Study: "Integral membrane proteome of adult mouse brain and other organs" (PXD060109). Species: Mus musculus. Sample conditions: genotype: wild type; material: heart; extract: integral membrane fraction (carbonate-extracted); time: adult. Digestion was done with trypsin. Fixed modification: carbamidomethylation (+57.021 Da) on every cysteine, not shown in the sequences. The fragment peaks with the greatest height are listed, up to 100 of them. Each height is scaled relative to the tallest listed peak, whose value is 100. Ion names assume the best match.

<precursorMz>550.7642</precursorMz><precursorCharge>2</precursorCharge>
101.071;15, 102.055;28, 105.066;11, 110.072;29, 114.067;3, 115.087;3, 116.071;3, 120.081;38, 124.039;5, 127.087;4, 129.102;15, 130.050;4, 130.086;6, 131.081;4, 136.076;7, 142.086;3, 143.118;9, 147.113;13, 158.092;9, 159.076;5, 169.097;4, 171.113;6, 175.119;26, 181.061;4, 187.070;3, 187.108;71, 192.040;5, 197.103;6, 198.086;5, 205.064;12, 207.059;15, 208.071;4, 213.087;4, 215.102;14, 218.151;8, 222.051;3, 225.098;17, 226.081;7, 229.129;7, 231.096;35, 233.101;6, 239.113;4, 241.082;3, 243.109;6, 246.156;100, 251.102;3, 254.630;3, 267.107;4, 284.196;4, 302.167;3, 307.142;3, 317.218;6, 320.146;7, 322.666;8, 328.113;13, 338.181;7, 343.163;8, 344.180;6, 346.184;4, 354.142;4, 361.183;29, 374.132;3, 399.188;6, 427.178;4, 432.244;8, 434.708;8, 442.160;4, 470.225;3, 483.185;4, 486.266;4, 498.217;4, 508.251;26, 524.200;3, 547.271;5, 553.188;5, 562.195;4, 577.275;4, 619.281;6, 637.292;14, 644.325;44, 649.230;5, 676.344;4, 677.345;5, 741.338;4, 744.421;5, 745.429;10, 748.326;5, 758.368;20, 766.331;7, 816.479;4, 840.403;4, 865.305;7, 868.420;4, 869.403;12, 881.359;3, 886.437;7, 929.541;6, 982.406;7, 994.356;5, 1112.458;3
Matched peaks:
y1 +K 147.113
y2 +A 218.151
y3 +V 317.218
y4 +D 432.244
y5 +D 547.271
y6 +P 644.325
y6++ 322.666
y7 +N 758.368
y8 +Q 886.437
b2 +DV 215.102
b3 +Q 343.163
y1-H2O 129.102
y1-NH3 130.086
y7-NH3 741.338
y8-H2O 868.420
y8-NH3 869.403
y8-H2O++ 434.708
a2 187.108
internal PDD 328.113
internal NPDD 442.160
internal PDDVA 498.217
imm. Q 101.071
Leading candidate: DVQNPDDVAK
Confidence in the match: 99%
Modifications: none; Error: -0.7 ppm; Cleavages seen: 8 of 9; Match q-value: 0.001; From protein: Platelet glycoprotein 4 (Cd36, Q08857); Species: Mus musculus; Peptide ends: one end was not made by the enzyme; Order taken from the database: D1-V2